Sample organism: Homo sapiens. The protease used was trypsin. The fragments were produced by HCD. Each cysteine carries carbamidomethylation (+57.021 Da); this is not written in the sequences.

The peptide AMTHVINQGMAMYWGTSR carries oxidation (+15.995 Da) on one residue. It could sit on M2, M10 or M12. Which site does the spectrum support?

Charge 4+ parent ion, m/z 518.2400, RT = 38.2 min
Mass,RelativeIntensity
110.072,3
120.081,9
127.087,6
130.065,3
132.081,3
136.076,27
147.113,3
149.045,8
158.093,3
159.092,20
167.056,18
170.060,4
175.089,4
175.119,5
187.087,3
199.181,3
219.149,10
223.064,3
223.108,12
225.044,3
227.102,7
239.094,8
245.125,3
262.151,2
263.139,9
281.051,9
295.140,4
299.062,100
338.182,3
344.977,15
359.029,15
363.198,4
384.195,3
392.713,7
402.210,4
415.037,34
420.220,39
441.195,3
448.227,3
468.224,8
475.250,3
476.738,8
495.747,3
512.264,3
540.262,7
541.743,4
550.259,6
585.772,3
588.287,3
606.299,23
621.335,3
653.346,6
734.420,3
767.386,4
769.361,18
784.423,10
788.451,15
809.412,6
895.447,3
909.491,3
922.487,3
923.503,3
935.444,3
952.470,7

The modification lies on M10, hence AMTHVINQGM[Oxidation]AMYWGTSR. Modification at M10 explains b10 2+ at 550.259 and b11 2+ at 585.772; modification at M12 does not. b9 2+ at 476.738, b5 at 540.262 and b9 at 952.470 can be explained by M10 but not by M2.

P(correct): 0.90
Next best: AMTHVINQGMAM[Oxidation]YWGTSR (prob. 0.05)
Fragment annotation for the first candidate: 175.119 (y1); 262.151 (y2); 363.198 (y3); 420.220 (y4); 606.299 (y5); 769.361 (y6); 441.195 (b4); 540.262 (b5); 653.346 (b6); 767.386 (b7); 384.195 (b7 2+); 895.447 (b8); 448.227 (b8 2+); 952.470 (b9); 476.738 (b9 2+); 550.259 (b10 2+); 585.772 (b11 2+); 158.093 (y1-NH3); 245.125 (y2-NH3); 402.210 (y4-H2O); 588.287 (y5-H2O); 295.140 (y5-NH3 2+); 935.444 (b9-NH3); 468.224 (b9-NH3 2+); 541.743 (b10-NH3 2+); 175.089 (a2); 512.264 (a5); 338.182 (THV internal); 110.072 (immonium H); 136.076 (immonium Y); 159.092 (immonium W)